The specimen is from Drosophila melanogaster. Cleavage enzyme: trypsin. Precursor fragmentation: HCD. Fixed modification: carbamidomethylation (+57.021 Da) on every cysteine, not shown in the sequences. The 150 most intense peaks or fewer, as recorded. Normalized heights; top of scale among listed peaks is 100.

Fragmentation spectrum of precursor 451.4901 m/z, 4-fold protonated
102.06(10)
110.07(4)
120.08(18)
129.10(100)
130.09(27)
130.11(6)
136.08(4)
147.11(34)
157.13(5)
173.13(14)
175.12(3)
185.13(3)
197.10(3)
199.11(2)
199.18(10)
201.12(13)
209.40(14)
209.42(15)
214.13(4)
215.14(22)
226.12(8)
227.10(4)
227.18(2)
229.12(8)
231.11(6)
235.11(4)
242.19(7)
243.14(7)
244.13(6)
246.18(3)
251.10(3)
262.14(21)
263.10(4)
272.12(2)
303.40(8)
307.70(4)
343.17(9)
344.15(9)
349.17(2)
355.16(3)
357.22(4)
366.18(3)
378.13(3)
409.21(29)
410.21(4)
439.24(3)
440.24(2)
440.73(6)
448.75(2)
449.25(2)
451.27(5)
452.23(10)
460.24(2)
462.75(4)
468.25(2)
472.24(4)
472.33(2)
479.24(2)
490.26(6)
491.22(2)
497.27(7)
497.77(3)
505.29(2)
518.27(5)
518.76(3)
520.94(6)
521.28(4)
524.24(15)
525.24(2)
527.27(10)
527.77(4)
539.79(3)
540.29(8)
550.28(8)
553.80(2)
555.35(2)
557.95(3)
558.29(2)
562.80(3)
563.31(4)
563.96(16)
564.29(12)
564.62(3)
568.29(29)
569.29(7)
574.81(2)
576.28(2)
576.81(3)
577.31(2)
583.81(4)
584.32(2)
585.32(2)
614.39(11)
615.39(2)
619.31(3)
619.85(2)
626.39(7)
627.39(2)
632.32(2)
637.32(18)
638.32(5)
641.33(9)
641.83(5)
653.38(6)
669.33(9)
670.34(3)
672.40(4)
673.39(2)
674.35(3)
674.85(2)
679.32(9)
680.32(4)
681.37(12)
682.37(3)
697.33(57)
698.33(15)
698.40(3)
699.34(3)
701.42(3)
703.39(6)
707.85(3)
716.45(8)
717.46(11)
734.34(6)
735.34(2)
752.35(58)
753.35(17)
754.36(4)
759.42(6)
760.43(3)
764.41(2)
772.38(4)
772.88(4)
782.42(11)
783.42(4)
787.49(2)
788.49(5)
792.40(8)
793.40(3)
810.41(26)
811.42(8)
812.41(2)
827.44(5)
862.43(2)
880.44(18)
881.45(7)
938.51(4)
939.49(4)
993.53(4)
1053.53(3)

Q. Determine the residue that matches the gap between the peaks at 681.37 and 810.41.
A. Difference 129.04, in line with glutamate (E) (residue mass 129.04).

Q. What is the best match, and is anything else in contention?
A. IEGRPGAELKDLDFDK (confidence 0.99)

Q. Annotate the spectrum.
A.
imm. E 102.06
imm. F 120.08
y1-H2O+ 129.10
y1-NH3+ 130.09
y1-H2O+ isotope 130.11
y1+ 147.11
a2+ 215.14
int(PGA) 226.12
b2+ 243.14
y2-H2O+ 244.13
y2+ 262.14
int(EGR) 343.17
int(DLD) 344.15
int(PGAE) 355.16
int(LKD) 357.22
int(DFD) 378.13
y3+ 409.21
y3+ isotope 410.21
y7++ 440.73
int(PGAEL) 468.25
int(KDLD) 472.24
int(DLDF) 491.22
y8++ 497.27
y8++ isotope 497.77
y14+++ 520.94
y14+++ isotope 521.28
y4+ 524.24
y4+ isotope 525.24
y15+++ 563.96
y15+++ isotope 564.29
y15+++ 2nd isotope 564.62
b11-H2O++ 574.81
b11++ 583.81
b11++ isotope 584.32
y5-H2O+ 619.31
y5+ 637.32
y5+ isotope 638.32
a7+ 653.38
y12++ 674.35
y12++ isotope 674.85
b7+ 681.37
b7+ isotope 682.37
y6-H2O+ 734.34
y6-H2O+ isotope 735.34
y6+ 752.35
y6+ isotope 753.35
y6+ 2nd isotope 754.36
a8+ 782.42
a8+ isotope 783.42
b8-H2O+ 792.40
b8-H2O+ isotope 793.40
b8+ 810.41
b8+ isotope 811.42
y7-H2O+ 862.43
y7+ 880.44
y7+ isotope 881.45
y8+ 993.53

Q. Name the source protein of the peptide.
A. Pyruvate carboxylase (Pcb, Q0E9E2), residues 993 to 1008; it is shared, with other genes numbering 1.

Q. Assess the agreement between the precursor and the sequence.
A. Against the calculated m/z of 451.4875, the error is +5.7 ppm.